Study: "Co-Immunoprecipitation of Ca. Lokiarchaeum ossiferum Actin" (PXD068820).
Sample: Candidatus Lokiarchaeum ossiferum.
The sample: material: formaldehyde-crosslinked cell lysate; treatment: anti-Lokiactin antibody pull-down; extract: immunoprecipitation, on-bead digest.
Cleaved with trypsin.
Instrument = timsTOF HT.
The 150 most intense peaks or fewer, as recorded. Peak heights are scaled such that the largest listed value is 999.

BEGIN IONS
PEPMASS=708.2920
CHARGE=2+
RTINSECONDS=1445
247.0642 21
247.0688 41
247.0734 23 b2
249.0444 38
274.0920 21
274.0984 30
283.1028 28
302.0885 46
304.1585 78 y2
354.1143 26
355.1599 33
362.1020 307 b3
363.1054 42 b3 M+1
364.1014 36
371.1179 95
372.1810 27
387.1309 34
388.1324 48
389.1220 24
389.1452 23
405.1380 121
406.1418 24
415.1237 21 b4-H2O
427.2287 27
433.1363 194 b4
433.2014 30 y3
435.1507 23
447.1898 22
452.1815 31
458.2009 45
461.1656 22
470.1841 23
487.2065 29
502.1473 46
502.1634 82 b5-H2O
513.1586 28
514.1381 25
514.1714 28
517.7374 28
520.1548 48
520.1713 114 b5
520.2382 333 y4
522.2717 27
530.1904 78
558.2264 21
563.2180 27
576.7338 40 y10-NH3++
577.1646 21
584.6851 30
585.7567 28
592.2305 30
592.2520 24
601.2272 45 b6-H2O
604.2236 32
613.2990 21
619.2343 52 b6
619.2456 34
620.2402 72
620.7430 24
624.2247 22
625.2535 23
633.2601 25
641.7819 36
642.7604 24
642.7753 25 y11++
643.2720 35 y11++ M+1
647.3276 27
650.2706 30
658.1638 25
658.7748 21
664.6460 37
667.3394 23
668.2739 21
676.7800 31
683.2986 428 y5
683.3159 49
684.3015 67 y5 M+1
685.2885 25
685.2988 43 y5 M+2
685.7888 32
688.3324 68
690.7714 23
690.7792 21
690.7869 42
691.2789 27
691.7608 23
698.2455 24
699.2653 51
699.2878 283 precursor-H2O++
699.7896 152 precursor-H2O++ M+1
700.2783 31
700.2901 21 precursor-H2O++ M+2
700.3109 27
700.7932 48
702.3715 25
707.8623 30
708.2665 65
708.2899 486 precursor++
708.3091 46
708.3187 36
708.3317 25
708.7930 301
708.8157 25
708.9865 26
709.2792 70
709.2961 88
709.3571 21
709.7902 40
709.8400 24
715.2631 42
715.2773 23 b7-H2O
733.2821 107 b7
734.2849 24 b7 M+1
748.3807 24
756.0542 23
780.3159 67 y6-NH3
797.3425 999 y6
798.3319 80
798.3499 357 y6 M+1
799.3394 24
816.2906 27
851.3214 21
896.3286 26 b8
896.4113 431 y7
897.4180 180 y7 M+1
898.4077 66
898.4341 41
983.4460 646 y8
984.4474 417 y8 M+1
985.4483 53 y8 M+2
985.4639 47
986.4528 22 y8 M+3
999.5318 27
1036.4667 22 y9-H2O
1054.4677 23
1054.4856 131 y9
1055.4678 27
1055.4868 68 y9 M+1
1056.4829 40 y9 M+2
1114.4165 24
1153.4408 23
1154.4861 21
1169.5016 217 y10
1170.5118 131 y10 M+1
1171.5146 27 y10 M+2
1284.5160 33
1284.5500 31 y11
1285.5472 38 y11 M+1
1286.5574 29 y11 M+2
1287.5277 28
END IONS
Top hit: MDDASVNYSEER
Match confidence: almost certain, 99%
Next best: -
Mods: none
Molecular formula: C56H86N16O25S
Mass error: +1.7 ppm
Cleavages seen: 10 of 11
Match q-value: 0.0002
Precursor neutral mass: 1414.569 Da